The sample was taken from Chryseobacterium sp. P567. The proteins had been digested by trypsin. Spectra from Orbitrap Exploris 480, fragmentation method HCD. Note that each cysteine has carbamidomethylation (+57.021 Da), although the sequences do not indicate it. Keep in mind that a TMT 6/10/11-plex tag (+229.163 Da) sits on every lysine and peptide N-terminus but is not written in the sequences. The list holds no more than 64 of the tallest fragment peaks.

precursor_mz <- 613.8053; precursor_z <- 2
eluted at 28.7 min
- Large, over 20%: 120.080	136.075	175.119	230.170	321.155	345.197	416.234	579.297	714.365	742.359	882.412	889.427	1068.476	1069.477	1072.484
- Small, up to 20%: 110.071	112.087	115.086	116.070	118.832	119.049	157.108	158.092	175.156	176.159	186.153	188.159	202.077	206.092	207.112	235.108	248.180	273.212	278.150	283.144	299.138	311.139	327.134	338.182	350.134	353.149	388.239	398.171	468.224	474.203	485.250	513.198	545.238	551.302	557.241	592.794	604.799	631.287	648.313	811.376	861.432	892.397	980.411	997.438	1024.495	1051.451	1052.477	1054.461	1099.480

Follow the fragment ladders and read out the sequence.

The precursor has m/z 613.8053 and charge 2+, which gives a neutral mass of 1225.596 Da.

Beginning at water plus a proton (19.018), read the y ions from the C-terminus:
y1 175.119: +156.101 = R
y2 338.182: +163.063 = Y
y3 485.250: +147.068 = F
y4 648.313: +163.063 = Y
y5 811.376: +163.063 = Y
y6 882.412: +71.036 = A
Subtract the last y ion from the whole peptide (MH+): 344.19 = D with the terminal +229.16

b ladder, starting at 1.007 for a proton, read from the N-terminus:
b1 345.197: +344.190 = D with the terminal +229.16
b2 416.234: +71.037 = A
b3 579.297: +163.063 = Y
b4 742.359: +163.062 = Y
b5 889.427: +147.068 = F
From the final b ion to the full peptide (MH+, water subtracted): 319.17 = possibly R + Y

Peptide matched to the spectrum: DAYYFYR, computed mass 1225.597 Da.

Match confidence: firm
Peak assignments: 136.075 (immonium Y), 742.359 (b(4)), 579.297 (b(3)), 175.119 (y(1)), 882.412 (y(6)), 120.080 (immonium F), 889.427 (b(5)), 345.197 (b(1)), 321.155 (y(2)-17), 416.234 (b(2)), 714.365 (a(4)), 230.170 (whole tag), 158.092 (y(1)-17), 861.432 (a(5)), 283.144 (int(YF-28)), 551.302 (a(3)), 811.376 (y(5)), 468.224 (y(3)-17), 648.313 (y(4)), 388.239 (a(2)), 338.182 (y(2)), 112.087 (immonium R-17), 311.139 (int(YF)), 398.171 (int(AYY)), 485.250 (y(3)), 604.799 (precursor-18^2), 631.287 (y(4)-17), 235.108 (int(AY)), 327.134 (int(YY)), 299.138 (int(YY-28)), 157.108 (y(1)-18), 474.203 (int(YYF)), 545.238 (int(AYYF)), 207.112 (int(AY-28))